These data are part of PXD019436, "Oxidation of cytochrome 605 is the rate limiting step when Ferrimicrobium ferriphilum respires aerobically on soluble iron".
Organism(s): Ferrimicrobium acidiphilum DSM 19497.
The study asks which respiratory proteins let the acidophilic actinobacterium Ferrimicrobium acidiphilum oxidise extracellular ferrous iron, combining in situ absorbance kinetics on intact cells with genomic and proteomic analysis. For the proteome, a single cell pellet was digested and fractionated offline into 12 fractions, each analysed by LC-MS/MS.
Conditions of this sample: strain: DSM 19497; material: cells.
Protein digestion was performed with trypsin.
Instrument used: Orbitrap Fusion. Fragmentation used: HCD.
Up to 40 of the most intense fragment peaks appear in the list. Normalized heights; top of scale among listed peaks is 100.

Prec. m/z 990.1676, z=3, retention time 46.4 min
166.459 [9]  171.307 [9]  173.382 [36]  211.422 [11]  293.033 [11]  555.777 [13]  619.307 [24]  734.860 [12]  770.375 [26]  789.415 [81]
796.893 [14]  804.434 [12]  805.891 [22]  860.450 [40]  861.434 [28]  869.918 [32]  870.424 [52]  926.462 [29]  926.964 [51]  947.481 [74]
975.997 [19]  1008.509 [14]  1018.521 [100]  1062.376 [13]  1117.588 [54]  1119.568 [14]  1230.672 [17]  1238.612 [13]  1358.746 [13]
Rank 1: VHIDPLEGFTETEAAQLVASAGIEEVSR
Estimated confidence: almost certain, 99%
Formula: C129H206N34O46 | Precursor mass error: -0.5 ppm | Matched intensity: 83% | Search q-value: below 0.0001 | From protein: Succinate--CoA ligase [ADP-forming] subunit beta (sucC, A0A0D8FTE7) | Location: 139-166
Matched peaks: y5 (619.31); y7 (789.42); y8 (860.45); y9 (947.48); y10 (1018.52); y11 (1117.59); y12 (1230.67); y13 (1358.75); b7 (804.43); b9 (1008.51); b11 (1238.61); b13++ (734.86); b14++ (770.38); b15++ (805.89); b16++ (869.92); b17++ (926.46); b18++ (976.00); b15-H2O++ (796.89); b16++ M+1 (870.42); b17++ M+1 (926.96)